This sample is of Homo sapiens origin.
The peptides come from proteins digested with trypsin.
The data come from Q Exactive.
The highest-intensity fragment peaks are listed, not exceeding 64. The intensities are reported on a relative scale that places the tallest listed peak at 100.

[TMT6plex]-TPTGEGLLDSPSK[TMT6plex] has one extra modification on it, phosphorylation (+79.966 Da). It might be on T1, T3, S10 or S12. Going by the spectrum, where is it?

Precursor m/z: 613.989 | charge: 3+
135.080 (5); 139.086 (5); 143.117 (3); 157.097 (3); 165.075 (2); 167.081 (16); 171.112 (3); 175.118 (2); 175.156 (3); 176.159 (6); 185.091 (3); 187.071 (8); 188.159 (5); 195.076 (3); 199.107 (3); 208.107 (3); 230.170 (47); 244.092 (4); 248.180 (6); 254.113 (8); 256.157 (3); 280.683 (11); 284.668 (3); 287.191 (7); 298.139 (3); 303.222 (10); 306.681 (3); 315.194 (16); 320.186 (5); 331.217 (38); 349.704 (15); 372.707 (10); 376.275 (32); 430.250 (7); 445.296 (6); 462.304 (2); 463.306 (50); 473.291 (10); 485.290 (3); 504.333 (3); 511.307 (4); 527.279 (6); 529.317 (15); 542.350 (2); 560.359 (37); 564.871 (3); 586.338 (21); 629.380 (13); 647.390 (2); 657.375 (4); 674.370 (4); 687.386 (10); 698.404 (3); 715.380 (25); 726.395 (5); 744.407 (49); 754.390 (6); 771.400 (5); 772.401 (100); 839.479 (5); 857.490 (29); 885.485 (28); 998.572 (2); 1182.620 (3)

The fragment evidence, y3²⁺ at 280.683, y2 at 463.306 and y3 at 560.359, agrees with S10 but not with S12. S10 fits b5 at 715.380, b6 at 772.401 and b7 at 885.485; the alternative, T3, fails to. Putting the modification on S10 matches b1 at 331.217, b6 at 772.401 and b7 at 885.485; putting it on T1 does not. The position is S10, as in [TMT6plex]-TPTGEGLLDS[Phospho]PSK[TMT6plex].

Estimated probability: 0.99
Explained peaks: 143.12: internal GL-CO, 157.10: internal PS-CO, 167.08: internal PS-H2O, 171.11: internal GL, 185.09: internal PS, 187.07: internal GE, 199.11: internal PT, 230.17: tag ion, 244.09: internal GEG, 280.68: y3²⁺, 303.22: a1, 315.19: y4-H3PO4²⁺, 331.22: b1, 372.71: y5-H3PO4²⁺, 376.28: y1, 445.30: y2-H2O, 463.31: y2, 511.31: b3-H2O, 529.32: b3, 542.35: y3-H2O, 560.36: y3, 586.34: b4, 629.38: y4-H3PO4, 687.39: a5, 715.38: b5, 744.41: y5-H3PO4, 754.39: b6-H2O, 772.40: b6, 857.49: y6-H3PO4, 885.49: b7, 998.57: b8, 1182.62: b10-H3PO4